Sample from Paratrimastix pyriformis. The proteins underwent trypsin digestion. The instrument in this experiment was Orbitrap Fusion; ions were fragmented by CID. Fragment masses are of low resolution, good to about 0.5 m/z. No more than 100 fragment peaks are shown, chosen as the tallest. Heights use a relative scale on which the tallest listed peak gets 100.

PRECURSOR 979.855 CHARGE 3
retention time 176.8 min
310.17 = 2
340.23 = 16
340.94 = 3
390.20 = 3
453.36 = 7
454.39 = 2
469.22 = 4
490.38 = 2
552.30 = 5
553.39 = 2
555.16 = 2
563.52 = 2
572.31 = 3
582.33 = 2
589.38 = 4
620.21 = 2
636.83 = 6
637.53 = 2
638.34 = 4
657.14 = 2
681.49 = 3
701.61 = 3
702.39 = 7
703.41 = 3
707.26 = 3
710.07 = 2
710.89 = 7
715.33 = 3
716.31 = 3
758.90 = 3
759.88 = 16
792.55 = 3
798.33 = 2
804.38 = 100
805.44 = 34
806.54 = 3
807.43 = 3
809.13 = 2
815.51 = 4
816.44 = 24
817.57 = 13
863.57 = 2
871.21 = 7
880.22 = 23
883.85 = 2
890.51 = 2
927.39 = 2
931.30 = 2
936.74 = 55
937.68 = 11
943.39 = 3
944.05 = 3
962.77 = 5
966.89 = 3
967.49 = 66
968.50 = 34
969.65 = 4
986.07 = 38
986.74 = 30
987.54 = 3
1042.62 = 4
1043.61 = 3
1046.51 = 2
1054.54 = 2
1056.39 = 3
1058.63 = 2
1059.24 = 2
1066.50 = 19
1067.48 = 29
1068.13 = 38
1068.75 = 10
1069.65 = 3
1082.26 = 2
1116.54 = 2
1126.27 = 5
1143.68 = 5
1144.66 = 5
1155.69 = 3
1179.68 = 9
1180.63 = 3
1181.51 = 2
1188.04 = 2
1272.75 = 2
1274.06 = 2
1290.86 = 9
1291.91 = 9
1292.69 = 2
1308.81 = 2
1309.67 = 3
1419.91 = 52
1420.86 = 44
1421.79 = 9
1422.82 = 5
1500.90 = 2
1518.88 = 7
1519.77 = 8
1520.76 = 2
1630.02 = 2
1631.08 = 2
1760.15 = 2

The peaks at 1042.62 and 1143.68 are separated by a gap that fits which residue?
Observed difference: 101.06. Matching residue: threonine (T). Residue mass: 101.05.

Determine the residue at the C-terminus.
That is arginine (R).

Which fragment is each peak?
* 390.20 = y3+
* 490.38 = b2+
* 589.38 = b3+
* 620.21 = y5+
* 707.26 = y6+
* 759.88 = y13++
* 804.38 = y7+
* 805.44 = y7+ isotope
* 816.44 = b5+
* 817.57 = b5+ isotope
* 880.22 = b13++
* 936.74 = b14++
* 967.49 = y8+
* 968.50 = y8+ isotope
* 986.07 = b15++
* 1042.62 = b7+
* 1043.61 = b7+ isotope
* 1066.50 = y9+
* 1067.48 = b16++
* 1143.68 = b8+
* 1179.68 = y10+
* 1180.63 = y10+ isotope
* 1290.86 = b9+
* 1308.81 = y11+
* 1419.91 = b10+
* 1420.86 = b10+ isotope
* 1518.88 = y13+
* 1519.77 = y13+ isotope
* 1630.02 = b12+
* 1631.08 = b12+ isotope

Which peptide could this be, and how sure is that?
{"[+229.1629]-FLVLNPETFEPLEIVYPSTESQR": 0.99}

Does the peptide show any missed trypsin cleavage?
None.

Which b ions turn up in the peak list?
b2, b3, b5, b7, b8, b9, b10, b12, b13, b14, b15 and b16.

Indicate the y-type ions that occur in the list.
y3, y5, y6, y7, y8, y9, y10, y11 and y13.